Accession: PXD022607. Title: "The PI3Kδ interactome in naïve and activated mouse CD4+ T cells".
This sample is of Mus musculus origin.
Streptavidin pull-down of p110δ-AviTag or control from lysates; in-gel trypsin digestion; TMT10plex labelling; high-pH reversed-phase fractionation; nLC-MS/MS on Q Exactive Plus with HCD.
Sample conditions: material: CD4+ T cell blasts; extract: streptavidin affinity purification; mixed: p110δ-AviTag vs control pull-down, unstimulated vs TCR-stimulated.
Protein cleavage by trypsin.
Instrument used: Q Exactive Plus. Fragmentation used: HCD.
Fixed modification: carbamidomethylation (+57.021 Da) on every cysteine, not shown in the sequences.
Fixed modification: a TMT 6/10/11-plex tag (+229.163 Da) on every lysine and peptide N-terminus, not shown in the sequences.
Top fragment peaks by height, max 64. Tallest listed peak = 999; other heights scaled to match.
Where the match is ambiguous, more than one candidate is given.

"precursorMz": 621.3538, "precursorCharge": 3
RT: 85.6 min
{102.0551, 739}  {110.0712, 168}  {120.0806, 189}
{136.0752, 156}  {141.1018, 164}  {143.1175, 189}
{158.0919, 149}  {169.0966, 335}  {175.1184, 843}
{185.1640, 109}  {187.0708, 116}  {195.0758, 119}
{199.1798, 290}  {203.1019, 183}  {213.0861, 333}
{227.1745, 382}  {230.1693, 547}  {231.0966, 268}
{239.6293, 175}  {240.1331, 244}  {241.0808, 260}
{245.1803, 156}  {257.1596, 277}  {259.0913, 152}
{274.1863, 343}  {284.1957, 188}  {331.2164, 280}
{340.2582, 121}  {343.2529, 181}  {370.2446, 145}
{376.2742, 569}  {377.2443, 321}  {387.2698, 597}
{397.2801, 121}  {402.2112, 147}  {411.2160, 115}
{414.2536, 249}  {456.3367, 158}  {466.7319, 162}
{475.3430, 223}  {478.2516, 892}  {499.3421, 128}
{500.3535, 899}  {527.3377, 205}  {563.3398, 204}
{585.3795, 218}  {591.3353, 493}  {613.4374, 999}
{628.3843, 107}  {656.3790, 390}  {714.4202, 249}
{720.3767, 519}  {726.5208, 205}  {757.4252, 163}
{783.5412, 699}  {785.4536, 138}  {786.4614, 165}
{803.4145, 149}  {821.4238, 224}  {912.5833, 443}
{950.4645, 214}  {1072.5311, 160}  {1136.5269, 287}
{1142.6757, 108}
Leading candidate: TM(ox)LETEEGILLLVR
Probability correct: 99%
Modified residues: oxidation on M2; Elemental formula: C79[13C]4H145N18[15N]O26S; Calculated monoisotopic mass: 1861.0433 Da; Mass error: -2.0 ppm; Matched intensity: 74%; Bonds covered: 13 of 13; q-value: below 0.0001; Protein match: Protein diaphanous homolog 1 (Diaph1, O08808); Protein positions: 224-237; Species: Mus musculus
Assignments:
{102.0551, 739} [Imm-E]  {110.0712, 168} [unknown]  {120.0806, 189} [unknown]
{136.0752, 156} [unknown]  {141.1018, 164} [unknown]  {143.1175, 189} [unknown]
{158.0919, 149} [y1-NH3]  {169.0966, 335} [unknown]  {175.1184, 843} [y1]
{185.1640, 109} [unknown]  {187.0708, 116} [int EG]  {195.0758, 119} [unknown]
{199.1798, 290} [int IL-CO]  {203.1019, 183} [int ET-CO]  {213.0861, 333} [int ET-H2O]
{227.1745, 382} [int IL]  {230.1693, 547} [tag ion]  {231.0966, 268} [int ET]
{239.6293, 175} [unknown]  {240.1331, 244} [unknown]  {241.0808, 260} [int EE-H2O]
{245.1803, 156} [unknown]  {257.1596, 277} [y2-NH3]  {259.0913, 152} [int EE]
{274.1863, 343} [y2]  {284.1957, 188} [int GIL]  {331.2164, 280} [b1]
{340.2582, 121} [int ILL]  {343.2529, 181} [unknown]  {370.2446, 145} [y3-NH3]
{376.2742, 569} [unknown]  {377.2443, 321} [unknown]  {387.2698, 597} [y3]
{397.2801, 121} [int GILL]  {402.2112, 147} [unknown]  {411.2160, 115} [unknown]
{414.2536, 249} [b2-CH4SO]  {456.3367, 158} [unknown]  {466.7319, 162} [unknown]
{475.3430, 223} [unknown]  {478.2516, 892} [b2]  {499.3421, 128} [unknown]
{500.3535, 899} [y4]  {527.3377, 205} [b3-CH4SO]  {563.3398, 204} [a3]
{585.3795, 218} [unknown]  {591.3353, 493} [b3]  {613.4374, 999} [y5]
{628.3843, 107} [unknown]  {656.3790, 390} [b4-CH4SO]  {714.4202, 249} [unknown]
{720.3767, 519} [b4]  {726.5208, 205} [y6]  {757.4252, 163} [b5-CH4SO]
{783.5412, 699} [y7]  {785.4536, 138} [unknown]  {786.4614, 165} [unknown]
{803.4145, 149} [b5-H2O]  {821.4238, 224} [b5]  {912.5833, 443} [y8]
{950.4645, 214} [b6]  {1072.5311, 160} [b8-CH4SO]  {1136.5269, 287} [b8]
{1142.6757, 108} [y10]